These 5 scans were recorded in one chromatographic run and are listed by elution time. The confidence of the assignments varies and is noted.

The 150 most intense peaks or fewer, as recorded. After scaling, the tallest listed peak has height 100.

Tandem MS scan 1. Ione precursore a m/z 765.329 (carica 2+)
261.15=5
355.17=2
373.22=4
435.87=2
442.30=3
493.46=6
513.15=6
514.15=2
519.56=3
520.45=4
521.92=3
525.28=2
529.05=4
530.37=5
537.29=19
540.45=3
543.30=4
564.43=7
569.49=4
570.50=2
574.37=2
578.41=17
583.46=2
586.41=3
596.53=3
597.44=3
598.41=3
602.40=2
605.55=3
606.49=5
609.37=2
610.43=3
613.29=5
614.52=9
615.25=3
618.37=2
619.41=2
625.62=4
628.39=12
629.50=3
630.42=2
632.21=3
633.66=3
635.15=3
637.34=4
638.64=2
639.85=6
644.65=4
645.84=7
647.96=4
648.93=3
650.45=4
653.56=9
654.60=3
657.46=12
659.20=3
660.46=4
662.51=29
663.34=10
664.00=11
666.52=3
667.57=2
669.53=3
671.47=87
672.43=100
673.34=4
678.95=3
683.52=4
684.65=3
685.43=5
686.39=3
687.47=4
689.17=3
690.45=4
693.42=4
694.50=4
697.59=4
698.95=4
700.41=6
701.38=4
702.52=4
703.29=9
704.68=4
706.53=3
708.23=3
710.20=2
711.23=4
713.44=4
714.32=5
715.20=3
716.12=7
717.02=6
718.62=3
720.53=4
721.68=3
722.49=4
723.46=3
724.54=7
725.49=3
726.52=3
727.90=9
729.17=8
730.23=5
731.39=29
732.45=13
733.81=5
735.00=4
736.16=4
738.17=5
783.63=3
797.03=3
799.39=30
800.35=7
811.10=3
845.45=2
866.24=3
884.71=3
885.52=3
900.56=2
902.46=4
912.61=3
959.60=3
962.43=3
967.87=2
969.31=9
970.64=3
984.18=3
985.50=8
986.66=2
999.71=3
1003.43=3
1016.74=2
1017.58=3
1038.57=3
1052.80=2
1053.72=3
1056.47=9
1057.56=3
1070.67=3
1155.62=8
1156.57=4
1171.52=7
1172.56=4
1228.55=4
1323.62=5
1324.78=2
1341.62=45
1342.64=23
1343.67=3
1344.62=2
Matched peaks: none
Call: no reliable match

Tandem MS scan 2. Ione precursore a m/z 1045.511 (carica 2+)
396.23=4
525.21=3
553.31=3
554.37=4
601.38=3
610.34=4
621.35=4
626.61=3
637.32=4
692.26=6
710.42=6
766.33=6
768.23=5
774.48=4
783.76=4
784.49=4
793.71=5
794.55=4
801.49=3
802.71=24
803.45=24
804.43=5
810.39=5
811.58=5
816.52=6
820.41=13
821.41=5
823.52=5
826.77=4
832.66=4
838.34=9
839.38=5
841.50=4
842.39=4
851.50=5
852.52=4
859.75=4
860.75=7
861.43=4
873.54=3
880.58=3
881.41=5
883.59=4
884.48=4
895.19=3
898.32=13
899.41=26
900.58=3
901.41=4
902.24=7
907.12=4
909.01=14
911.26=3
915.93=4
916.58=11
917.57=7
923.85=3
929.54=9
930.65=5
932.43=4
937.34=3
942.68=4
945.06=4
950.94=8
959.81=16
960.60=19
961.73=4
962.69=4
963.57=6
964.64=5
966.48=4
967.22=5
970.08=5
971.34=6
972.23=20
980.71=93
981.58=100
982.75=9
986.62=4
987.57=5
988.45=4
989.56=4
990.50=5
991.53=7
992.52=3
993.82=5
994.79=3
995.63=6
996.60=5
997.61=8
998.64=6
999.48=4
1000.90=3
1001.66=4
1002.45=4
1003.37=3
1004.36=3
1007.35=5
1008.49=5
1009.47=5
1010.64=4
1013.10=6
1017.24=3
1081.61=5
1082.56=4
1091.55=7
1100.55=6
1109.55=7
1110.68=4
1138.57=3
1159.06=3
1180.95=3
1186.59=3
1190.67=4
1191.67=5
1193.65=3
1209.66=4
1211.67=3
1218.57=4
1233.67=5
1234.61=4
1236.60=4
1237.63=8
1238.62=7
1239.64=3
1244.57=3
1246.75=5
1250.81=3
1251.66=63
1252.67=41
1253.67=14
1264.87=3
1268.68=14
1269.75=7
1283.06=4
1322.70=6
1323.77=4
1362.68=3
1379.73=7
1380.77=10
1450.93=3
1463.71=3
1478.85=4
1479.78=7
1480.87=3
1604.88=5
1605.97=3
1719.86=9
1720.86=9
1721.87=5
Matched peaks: none
Call: not identified

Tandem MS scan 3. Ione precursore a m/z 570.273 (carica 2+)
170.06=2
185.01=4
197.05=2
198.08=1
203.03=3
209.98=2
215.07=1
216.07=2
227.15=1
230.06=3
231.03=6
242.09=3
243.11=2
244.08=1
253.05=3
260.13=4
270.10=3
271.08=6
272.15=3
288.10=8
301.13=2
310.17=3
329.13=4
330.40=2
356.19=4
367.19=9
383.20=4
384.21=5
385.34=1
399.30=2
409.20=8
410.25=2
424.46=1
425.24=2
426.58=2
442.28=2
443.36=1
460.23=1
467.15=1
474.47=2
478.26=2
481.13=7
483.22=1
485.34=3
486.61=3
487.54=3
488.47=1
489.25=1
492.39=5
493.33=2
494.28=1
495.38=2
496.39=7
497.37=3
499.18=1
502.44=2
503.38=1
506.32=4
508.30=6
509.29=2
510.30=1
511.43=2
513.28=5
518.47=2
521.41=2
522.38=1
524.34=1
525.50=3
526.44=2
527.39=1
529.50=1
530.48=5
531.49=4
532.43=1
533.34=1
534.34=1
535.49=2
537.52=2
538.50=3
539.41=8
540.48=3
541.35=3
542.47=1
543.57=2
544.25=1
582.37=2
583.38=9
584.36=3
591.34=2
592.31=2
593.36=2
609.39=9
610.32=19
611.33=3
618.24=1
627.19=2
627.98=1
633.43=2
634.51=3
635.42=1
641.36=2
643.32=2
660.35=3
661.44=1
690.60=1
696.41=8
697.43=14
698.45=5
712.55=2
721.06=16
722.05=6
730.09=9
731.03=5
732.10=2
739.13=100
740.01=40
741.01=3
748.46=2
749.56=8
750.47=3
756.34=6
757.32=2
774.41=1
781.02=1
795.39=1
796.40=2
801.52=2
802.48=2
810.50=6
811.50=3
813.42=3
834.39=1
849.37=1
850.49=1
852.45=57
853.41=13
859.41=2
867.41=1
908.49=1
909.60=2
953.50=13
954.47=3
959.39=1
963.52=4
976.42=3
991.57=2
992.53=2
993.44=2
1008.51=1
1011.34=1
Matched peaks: {"739.13": "y6", "852.45": "y7", "740.01": "y6 13C", "610.32": "y5", "853.41": "y7 13C", "953.50": "y8", "367.19": "y3", "288.10": "b2", "756.34": "b6-NH3", "383.20": "b3-H2O", "260.13": "a2", "611.33": "y5 13C", "270.10": "b2-H2O", "310.17": "y2", "813.42": "b7-NH3", "954.47": "y8 13C", "976.42": "b8-NH3", "993.44": "b8", "478.26": "y4-H2O", "757.32": "b6-NH3 13C"}
Call: WTLENEGYK, probability 99%
Molecular formula: C52H74N12O17 | Theoretical neutral mass: 1138.5295 Da

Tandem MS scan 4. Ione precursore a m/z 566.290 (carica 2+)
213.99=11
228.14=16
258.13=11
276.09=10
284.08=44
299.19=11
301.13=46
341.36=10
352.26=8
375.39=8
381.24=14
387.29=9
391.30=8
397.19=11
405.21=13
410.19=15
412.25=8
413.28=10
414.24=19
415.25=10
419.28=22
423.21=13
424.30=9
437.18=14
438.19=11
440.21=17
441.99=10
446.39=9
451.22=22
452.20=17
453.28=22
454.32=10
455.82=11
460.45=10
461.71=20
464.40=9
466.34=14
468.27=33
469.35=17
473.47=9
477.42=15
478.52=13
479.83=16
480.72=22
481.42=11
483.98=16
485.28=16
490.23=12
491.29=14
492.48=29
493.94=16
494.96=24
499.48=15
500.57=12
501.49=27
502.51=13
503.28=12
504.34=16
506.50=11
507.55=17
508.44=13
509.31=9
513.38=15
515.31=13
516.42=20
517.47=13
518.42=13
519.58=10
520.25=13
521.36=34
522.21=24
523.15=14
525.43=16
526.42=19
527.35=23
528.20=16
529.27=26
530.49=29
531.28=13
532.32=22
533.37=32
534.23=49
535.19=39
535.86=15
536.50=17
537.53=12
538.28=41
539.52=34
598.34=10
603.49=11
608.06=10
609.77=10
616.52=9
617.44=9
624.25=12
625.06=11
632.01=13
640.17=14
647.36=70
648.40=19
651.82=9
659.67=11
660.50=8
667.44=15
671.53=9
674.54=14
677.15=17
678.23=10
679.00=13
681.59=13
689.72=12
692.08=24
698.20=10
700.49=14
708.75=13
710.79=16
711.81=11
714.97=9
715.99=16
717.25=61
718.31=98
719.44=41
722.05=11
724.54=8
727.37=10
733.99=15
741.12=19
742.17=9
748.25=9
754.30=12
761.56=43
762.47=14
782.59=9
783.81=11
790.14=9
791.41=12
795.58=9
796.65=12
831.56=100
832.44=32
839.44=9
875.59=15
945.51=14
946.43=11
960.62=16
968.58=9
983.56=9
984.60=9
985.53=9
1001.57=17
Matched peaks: {"831.56": "y7", "718.31": "y6", "647.36": "y5", "534.23": "y4", "301.13": "b2", "284.08": "b2-NH3", "719.44": "y6 13C", "468.27": "b4-NH3", "832.44": "y7 13C", "648.40": "y5 13C", "414.24": "b3", "485.28": "b4", "945.51": "y8", "405.21": "y3", "946.43": "y8 13C", "397.19": "b3-NH3", "598.34": "b5", "727.37": "b6", "276.09": "y2", "985.53": "b8", "839.44": "b7-NH3"}
Call: WNLAIEEEK, probability 85%
Molecular formula: C51H78N12O17 | Theoretical neutral mass: 1130.5608 Da

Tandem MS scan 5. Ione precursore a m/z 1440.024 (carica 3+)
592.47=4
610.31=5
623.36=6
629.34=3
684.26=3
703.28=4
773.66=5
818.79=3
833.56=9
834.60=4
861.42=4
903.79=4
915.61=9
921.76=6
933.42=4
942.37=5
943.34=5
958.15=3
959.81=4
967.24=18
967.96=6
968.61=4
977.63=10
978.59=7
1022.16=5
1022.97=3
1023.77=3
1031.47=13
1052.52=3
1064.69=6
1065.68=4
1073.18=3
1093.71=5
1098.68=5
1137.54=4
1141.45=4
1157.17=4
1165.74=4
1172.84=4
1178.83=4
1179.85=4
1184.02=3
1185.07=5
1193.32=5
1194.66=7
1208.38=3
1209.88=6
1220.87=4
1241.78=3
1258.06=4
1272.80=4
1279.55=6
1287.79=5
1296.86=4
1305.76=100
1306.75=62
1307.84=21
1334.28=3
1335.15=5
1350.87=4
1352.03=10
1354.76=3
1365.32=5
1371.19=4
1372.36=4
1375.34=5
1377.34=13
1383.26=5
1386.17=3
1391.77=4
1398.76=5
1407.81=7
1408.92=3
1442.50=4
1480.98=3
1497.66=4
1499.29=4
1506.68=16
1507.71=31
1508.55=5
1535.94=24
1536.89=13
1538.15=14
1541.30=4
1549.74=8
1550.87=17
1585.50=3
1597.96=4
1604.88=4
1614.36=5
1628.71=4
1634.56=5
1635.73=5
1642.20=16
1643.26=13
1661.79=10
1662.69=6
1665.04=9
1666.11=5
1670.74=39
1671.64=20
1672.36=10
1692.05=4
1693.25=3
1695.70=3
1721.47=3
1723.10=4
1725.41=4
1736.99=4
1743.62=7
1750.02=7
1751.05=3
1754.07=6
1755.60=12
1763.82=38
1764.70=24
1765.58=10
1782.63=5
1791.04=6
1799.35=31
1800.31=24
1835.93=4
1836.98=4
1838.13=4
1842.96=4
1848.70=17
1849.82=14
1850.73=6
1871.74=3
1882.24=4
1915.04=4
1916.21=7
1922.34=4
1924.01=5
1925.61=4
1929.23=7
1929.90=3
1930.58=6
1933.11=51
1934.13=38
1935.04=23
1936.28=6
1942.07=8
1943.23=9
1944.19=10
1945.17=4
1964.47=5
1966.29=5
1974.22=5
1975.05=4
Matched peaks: none
Call: unassigned

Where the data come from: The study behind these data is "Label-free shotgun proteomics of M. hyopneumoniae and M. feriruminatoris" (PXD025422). The study covers Mesomycoplasma hyopneumoniae 232 and Mycoplasma feriruminatoris. Recorded for this sample: strain: 232; material: cells; medium: Hayflick medium without glucose with 0.5% sodium pyruvate; time: 48 h growth. Digestion of the proteins employed trypsin. The instrument in this experiment was LTQ Orbitrap Velos; ions were fragmented by CID. Fragment tolerance: 0.5 m/z.